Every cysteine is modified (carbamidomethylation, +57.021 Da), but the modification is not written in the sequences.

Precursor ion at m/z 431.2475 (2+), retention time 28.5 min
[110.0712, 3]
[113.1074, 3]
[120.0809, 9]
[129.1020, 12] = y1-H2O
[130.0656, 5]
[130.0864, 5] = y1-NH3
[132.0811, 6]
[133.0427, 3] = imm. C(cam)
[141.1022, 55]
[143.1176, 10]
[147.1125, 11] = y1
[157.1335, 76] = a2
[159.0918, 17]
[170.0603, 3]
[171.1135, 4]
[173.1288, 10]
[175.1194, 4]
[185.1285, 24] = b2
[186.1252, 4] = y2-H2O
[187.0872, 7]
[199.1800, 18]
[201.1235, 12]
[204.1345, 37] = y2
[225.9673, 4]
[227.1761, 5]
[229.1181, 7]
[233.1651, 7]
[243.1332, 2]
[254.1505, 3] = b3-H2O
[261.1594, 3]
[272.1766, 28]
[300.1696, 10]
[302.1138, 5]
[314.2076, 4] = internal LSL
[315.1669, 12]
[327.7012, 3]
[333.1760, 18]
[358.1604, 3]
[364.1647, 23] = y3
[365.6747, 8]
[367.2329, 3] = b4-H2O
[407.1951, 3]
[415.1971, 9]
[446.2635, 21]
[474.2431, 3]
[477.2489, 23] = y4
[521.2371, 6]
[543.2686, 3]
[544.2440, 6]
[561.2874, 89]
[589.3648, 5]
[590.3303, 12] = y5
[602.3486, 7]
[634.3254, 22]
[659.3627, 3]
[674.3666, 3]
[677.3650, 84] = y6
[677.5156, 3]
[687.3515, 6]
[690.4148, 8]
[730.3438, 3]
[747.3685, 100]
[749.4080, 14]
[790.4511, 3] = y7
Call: ALSLLCGK
Probability correct: 0.99
Mods: only the fixed ones
Molecular formula: C37H68N10O11S
Intensity explained: 36%
Bond coverage: 7 of 7
Order not shown by the fragments: none

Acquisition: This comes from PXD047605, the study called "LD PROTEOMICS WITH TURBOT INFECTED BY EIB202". Organism(s): Scophthalmus maximus. The sample: material: liver lipid droplets; time: 48 hours post-injection; treatment: PBS injection (control). The digesting enzyme was trypsin. For these measurements the instrument was Q Exactive HF and fragmentation was done by HCD.